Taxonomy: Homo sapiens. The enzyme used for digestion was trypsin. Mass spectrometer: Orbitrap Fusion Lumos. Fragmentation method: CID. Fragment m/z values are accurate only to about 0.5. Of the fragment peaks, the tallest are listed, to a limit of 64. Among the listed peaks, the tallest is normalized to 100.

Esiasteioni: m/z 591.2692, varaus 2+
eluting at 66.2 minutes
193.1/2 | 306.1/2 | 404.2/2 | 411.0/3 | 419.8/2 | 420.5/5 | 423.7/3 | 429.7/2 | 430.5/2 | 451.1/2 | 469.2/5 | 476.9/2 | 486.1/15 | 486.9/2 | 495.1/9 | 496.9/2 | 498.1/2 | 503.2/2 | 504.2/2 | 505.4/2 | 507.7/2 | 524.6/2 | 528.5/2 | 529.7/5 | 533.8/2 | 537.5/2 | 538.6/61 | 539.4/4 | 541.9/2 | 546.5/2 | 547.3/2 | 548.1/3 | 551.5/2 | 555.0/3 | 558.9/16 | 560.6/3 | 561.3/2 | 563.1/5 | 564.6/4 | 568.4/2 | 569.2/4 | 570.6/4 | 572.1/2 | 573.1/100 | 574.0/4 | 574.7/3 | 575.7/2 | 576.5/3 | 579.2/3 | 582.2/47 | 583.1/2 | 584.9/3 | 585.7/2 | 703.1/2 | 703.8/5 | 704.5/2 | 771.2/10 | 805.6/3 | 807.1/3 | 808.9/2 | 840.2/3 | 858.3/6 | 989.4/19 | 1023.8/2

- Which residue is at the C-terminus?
  Serine, i.e. S.

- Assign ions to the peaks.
  193.1,y2
411.0,y4
771.2,b4
858.3,b5
989.4,b6
840.2,b5-H2O
582.2,precursor-H2O^2

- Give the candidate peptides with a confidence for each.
  (+304.21)-DSTYSMSS (0.99)

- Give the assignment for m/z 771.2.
  m/z 771.2, ion b4, the first 4 residues (DSTY), charge 1+.

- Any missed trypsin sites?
  The peptide contains none.